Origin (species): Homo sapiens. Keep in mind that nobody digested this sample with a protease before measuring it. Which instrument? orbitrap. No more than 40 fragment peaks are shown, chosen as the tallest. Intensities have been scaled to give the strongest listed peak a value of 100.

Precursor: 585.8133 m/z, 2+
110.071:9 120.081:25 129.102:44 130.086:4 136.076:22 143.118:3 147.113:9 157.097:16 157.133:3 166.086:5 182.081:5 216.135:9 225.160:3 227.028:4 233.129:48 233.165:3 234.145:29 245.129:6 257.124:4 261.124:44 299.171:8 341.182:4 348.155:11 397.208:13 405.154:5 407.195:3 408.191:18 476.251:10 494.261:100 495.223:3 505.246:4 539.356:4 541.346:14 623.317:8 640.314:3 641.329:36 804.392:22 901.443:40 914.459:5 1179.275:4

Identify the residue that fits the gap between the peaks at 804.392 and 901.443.
The match is proline (P): gap 97.051, residue mass 97.053.

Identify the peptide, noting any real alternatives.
{"GVIPYFPYSK": 0.99}

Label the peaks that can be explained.
120.081 imm. F; 129.102 a2; 130.086 y1-NH3; 136.076 imm. Y; 147.113 y1; 157.097 b2; 216.135 y2-H2O; 233.129 int(PY-CO); 234.145 y2; 245.129 int(FP); 261.124 int(PY); 348.155 int(PYS); 397.208 y3; 408.191 int(PYF); 476.251 y4-H2O; 494.261 y4; 495.223 int(FPYS); 505.246 int(PYFP); 623.317 y5-H2O; 641.329 y5; 804.392 y6; 901.443 y7

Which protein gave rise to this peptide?
Phosphoribosyl pyrophosphate synthase-associated protein 1 (PRPSAP1, Q14558), residues 94 to 103; it is shared, with other genes numbering 1.

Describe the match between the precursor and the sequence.
The calculated m/z equals 585.8133; accordingly, the error equals 0.0 ppm.

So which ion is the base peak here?
Ion: y4. m/z: 494.261. Corresponds to the last 4 residues (PYSK), charge 1+.

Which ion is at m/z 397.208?
Ion: y3. m/z: 397.208. Corresponds to the last 3 residues (YSK), charge 1+.